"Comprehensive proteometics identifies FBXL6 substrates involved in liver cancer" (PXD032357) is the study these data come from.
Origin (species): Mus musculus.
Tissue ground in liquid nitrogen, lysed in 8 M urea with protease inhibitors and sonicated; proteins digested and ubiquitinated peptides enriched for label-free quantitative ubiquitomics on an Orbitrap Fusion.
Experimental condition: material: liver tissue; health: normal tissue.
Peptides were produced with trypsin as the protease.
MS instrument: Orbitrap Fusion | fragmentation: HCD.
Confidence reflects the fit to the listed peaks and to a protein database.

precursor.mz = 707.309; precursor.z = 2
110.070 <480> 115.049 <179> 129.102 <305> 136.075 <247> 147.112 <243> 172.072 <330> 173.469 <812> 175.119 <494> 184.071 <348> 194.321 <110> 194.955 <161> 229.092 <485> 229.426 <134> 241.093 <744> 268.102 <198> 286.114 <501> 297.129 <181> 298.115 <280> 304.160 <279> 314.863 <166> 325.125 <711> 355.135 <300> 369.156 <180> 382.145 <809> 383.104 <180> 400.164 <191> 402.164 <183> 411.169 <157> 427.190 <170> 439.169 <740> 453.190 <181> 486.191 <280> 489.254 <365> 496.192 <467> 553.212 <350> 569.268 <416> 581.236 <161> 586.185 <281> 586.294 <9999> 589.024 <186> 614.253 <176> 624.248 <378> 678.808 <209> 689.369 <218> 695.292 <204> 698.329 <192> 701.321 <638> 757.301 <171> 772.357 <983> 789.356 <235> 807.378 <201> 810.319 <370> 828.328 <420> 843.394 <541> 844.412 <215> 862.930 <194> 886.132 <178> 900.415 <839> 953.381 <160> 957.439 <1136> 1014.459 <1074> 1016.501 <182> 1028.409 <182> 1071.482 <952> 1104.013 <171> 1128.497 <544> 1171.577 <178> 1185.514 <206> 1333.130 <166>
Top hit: GGGGGGGGGGAADPGQER (0.99)
Modifications: none
Monoisotopic mass: 1412.6029 Da
Explained intensity: 71%
Bonds covered: 14 of 17
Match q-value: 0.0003
From protein: UPF0696 protein C11orf68 homolog (Bles03, Q8VD62)
Order not shown by the fragments: P14-Q16
Assignments:
175.119 → y1+
304.160 → y2+
586.294 → y5+
701.321 → y6+
772.357 → y7+
843.394 → y8+
900.415 → y9+
957.439 → y10+
1014.459 → y11+
1071.482 → y12+
1128.497 → y13+
1185.514 → y14+
115.049 → b2+
172.072 → b3+
229.092 → b4+
286.114 → b5+
828.328 → b13+
569.268 → y5-NH3+
268.102 → b5-H2O+
325.125 → b6-H2O+
382.145 → b7-H2O+
439.169 → b8-H2O+
496.192 → b9-H2O+
553.212 → b10-H2O+
624.248 → b11-H2O+
695.292 → b12-H2O+
810.319 → b13-H2O+